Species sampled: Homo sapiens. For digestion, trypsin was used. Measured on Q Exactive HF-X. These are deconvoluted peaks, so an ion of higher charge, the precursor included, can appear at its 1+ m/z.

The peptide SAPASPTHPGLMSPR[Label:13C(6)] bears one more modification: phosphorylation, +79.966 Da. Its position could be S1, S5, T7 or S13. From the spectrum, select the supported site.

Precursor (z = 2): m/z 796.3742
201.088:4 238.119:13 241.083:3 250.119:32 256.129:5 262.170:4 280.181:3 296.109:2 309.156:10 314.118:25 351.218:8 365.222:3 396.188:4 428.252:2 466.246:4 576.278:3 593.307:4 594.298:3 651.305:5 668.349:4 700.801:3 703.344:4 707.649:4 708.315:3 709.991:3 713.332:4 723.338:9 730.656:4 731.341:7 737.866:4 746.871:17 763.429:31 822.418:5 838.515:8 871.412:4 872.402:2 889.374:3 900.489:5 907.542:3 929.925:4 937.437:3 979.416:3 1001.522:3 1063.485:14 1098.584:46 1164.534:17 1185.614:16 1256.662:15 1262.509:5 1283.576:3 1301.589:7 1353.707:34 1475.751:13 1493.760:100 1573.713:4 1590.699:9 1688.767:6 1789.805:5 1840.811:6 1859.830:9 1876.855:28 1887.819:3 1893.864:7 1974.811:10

The ion evidence from y11 at 1185.614, y12 at 1256.662 and y13 at 1353.707 matches a modified S1 and not a modification on S5. With the modification on S1 there is a fit to y10 at 1098.584, y11 at 1185.614 and y13 at 1353.707; with it on T7 there is not. S1 fits y7 at 763.429, y10 at 1098.584 and y13 at 1353.707; the alternative, S13, fails to. The site is S1, that is, S[Phospho]APASPTHPGLMSPR[Label:13C(6)].

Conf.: 99%
Interpreted peaks: {"238.119": "b3-H3PO4", "256.129": "internal-PAS", "309.156": "b4-H3PO4", "365.222": "y3", "396.188": "b5-H3PO4", "593.307": "y11++", "594.298": "b7-H3PO4", "668.349": "y13-H2O++", "731.341": "b8-H3PO4", "763.429": "y7", "900.489": "y8", "1001.522": "y9", "1098.584": "y10", "1185.614": "y11", "1256.662": "y12", "1353.707": "y13"}